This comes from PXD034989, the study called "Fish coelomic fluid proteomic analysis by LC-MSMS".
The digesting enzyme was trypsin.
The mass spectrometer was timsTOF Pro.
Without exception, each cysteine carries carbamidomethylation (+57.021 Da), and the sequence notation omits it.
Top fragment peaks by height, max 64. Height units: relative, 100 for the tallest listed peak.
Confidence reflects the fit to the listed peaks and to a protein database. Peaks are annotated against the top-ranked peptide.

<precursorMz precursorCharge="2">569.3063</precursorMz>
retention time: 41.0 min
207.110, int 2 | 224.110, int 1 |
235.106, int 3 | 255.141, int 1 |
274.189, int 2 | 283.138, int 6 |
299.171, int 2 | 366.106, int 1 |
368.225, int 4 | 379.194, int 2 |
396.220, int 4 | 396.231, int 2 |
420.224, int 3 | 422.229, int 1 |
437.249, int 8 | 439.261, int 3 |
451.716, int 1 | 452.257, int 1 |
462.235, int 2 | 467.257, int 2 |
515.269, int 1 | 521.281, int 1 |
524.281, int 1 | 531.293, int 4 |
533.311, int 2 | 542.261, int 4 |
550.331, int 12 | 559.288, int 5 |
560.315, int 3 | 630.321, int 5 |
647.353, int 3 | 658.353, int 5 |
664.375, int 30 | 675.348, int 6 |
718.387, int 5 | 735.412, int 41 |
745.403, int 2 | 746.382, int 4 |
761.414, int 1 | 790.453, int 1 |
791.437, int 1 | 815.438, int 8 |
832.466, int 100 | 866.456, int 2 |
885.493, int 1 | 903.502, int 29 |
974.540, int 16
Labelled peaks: y2 +VR 274.189, y3 +Y 437.249, y4 +L 550.331, y5 +N 664.375, y6 +A 735.412, y7 +P 832.466, y8 +A 903.502, y8++ 452.257, y9 +A 974.540, b2 +YA 235.106, y3-NH3 420.224, y4-NH3 533.311, y5-NH3 647.353, y6-NH3 718.387, y7-NH3 815.438, a2 207.110, int. PAN 283.138, int. ANL 299.171, int. PANL 396.220, int. ANLY 462.235, int. PANLY 559.288, int. PANLYV 658.353
Leading candidate: YAAPANLYVR, 99%
Modifications: none
Formula: C53H80N14O14
Calculated mass: 1136.5978 Da
Mass error: +0.2 ppm
Matched intensity: 84%
Cleavages seen: 8 of 9
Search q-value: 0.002
Residues whose order the peaks leave open: V9-R10